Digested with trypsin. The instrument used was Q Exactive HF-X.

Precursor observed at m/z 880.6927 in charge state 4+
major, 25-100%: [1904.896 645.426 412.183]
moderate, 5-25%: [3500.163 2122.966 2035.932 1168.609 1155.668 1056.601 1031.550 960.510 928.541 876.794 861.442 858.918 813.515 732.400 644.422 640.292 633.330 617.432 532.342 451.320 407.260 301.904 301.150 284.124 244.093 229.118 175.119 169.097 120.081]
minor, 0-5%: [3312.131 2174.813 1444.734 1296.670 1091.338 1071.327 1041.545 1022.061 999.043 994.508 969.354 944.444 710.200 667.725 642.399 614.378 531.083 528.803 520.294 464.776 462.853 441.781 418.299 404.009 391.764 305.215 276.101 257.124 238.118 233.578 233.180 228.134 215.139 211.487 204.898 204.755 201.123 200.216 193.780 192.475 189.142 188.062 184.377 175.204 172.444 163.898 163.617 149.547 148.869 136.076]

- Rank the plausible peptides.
  (tmtpro)-LNIPADQVELSMGMSADFQHAVEVGSTNVR, 0.99

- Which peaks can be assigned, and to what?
  F immonium 120.081 | int PA 169.097 | y1 175.119 | int LS 201.123 | int NI 228.134 | int VE 229.118 | int DQ 244.093 | int SMG 276.101 | int PAD 284.124 | cleaved tag 305.215 | int PADQ 412.183 | b1 418.299 | b2 532.342 | a3 617.432 | y6 633.330 | int PADQVE 640.292 | b3 645.426 | y7 732.400 | b5 813.515 | y16(2+) 858.918 | y8 861.442 | b6 928.541 | y18-NH3(2+) 944.444 | y9 960.510 | y10 1031.550 | b7 1056.601 | b8 1155.668 | y11 1168.609 | y12 1296.670 | y18 1904.896 | y19 2035.932 | y20 2122.966

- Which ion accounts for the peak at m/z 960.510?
  At m/z 960.510 the ion is y9, which denotes the last 9 residues (VEVGSTNVR), charge 1+.

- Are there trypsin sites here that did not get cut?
  Missed cleavages: none.

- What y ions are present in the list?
  y1, y6, y7, y8, y9, y10, y11, y12, y16, y18, y19 and y20.

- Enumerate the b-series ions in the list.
  b1, b2, b3, b5, b6, b7 and b8.